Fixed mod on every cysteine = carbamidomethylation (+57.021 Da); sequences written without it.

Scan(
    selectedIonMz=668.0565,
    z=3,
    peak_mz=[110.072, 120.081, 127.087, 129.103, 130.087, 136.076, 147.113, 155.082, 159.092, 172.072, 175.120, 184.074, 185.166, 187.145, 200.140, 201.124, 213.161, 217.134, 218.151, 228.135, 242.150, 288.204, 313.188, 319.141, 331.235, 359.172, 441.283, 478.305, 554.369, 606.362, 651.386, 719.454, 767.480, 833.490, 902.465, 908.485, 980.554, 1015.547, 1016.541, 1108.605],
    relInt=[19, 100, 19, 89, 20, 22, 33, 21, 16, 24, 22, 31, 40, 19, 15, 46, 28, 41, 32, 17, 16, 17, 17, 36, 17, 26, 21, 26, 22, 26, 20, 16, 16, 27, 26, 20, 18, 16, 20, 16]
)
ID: KIGAALNVTGPFNIQFIAK
Conf.: secure
Lower-ranked matches: none in contention
Molecular formula: C94H152N24O24
Theoretical neutral mass: 2001.1411 Da
Precursor error: +3.3 ppm
Share of listed intensity explained: 62%
Bond coverage: 11 of 18
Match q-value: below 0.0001
Organism: Neurospora crassa
Precursor neutral mass: 2001.148 Da
Residues the ladder does not order: K1-A5, N7-V8, T9-P11
Peak annotations: [(147.113, "y1"), (218.151, "y2"), (331.235, "y3"), (478.305, "y4"), (606.362, "y5"), (719.454, "y6"), (833.490, "y7"), (980.554, "y8"), (441.283, "b5"), (554.369, "b6"), (767.480, "b8"), (129.103, "y1-H2O"), (130.087, "y1-NH3"), (200.140, "y2-H2O"), (201.124, "y2-NH3"), (651.386, "b7-NH3"), (127.087, "int(GP-CO)"), (155.082, "int(GP)"), (228.135, "int(LN)"), (242.150, "int(IQ)"), (313.188, "int(IGAA)"), (359.172, "int(PFN)"), (120.081, "F immonium")]

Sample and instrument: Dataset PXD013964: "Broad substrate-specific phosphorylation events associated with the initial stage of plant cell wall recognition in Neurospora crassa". Sample origin: Neurospora crassa. Conditions of this sample: strain: FGSC 2489; genotype: wild type; medium: Vogel's salts, pre-grown on 2% sucrose; treatment: D-xylose; dose: 2 mM; time: 2 minute. Cleaved with trypsin. Instrument of acquisition: Q Exactive.